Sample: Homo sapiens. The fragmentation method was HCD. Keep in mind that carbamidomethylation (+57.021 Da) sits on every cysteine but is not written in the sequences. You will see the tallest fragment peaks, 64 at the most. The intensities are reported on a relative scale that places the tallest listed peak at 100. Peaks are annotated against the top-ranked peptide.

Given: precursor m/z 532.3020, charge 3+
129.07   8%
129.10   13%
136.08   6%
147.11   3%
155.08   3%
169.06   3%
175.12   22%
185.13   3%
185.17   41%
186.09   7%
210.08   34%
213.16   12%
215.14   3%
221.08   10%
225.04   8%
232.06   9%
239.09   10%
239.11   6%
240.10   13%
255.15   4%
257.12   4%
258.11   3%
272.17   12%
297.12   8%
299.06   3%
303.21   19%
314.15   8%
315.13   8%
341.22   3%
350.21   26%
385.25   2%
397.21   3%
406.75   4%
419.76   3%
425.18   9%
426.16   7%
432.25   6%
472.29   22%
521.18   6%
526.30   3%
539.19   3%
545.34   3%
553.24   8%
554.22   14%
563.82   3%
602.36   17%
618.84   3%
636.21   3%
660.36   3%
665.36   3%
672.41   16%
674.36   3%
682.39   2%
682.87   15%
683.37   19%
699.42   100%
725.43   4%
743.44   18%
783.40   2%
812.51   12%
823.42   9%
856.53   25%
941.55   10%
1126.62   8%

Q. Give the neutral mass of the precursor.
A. Take the m/z, subtract 1.00728, multiply what remains by 3, and you get 1593.884 Da.

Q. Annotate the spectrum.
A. y1 +R (175.12); y2 +K (303.21); y3 +E (432.25); y4 +L (545.34); y5 +G (602.36); y6 +P (699.42); y6++ (350.21); y7 +L (812.51); y7++ (406.75); y8 +E (941.55); y10 +GQ (1126.62); y10++ (563.82); b2 +LV (213.16); b3 +Q (341.22); b5 +QG (526.30); b7 +QE (783.40); y6-NH3 (682.39); y11-H2O++ (618.84); y12-H2O++ (682.87); y12-NH3++ (683.37); a2 (185.17); internal-PG (155.08); internal-QG (186.09); internal-QE-H2O (240.10); internal-QQ (257.12); internal-QE (258.11); internal-GQE-H2O (297.12); internal-QQG (314.15); internal-GQE (315.13); internal-ELPG (397.21)

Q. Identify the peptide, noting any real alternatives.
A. LVQQGQELPGLEKR (prob. 0.99)

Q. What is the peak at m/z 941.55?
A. At m/z 941.55 the ion is y8, which denotes the last 8 residues (ELPGLEKR), charge 1+.

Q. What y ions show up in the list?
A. y1, y2, y3, y4, y5, y6, y7, y8 and y10.

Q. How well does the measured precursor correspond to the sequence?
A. The mass error is +0.2 ppm, as the calculated m/z is 532.3019.

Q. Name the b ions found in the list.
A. b2, b3, b5 and b7.